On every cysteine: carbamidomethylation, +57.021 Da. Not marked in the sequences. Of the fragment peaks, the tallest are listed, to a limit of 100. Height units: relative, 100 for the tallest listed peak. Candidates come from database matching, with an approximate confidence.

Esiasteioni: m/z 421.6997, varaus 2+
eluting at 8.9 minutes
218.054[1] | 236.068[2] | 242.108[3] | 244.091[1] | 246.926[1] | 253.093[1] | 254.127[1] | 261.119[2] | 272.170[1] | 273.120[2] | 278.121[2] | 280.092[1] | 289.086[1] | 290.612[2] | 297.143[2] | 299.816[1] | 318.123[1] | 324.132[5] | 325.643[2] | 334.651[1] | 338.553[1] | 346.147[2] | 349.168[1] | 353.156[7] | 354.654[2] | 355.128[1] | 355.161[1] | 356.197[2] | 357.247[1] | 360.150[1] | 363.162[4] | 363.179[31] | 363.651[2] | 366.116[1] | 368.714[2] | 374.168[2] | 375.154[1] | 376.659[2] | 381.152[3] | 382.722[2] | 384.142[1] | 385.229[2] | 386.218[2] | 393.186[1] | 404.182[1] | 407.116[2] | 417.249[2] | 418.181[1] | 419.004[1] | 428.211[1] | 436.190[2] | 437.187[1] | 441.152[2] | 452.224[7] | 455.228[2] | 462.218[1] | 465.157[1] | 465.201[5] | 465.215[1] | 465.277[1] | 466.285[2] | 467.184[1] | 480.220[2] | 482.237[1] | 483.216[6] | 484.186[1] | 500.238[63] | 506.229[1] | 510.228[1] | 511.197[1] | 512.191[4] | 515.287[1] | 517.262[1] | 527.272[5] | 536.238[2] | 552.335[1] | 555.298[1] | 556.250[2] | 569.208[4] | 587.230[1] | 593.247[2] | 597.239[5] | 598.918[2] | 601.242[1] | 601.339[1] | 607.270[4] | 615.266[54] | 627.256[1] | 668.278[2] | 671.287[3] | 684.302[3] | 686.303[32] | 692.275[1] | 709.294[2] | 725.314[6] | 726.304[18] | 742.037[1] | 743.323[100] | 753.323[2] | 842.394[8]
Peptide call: VGADHMGR
Probability correct: 0.99
Competing matches: n/a
Chemical formula: C33H55N13O11S | Explained intensity: 72% | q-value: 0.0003 | Organism: Caulobacter vibrioides | Observed mass: 841.385 Da
Matched peaks:
y4-NH3++	242.108
internal-GAD	244.091
internal-DH	253.093
internal-ADH	324.132
b7-H2O++	325.643
y7-H2O++	363.162
y3	363.179
y7-NH3++	363.651
internal-GADH	381.152
internal-DHMG	441.152
a5	452.224
b5	480.220
y4-NH3	483.216
y4	500.238
b6-H2O	593.247
y5	615.266
b7	668.278
y6	686.303
y7-H2O	725.314
y7-NH3	726.304
y7	743.323
precursor	842.394

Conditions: The sample analysed here came from Caulobacter vibrioides NA1000. Sample conditions: strain: NA1000; medium: PYE. Protein cleavage by trypsin. Instrument used: timsTOF Pro.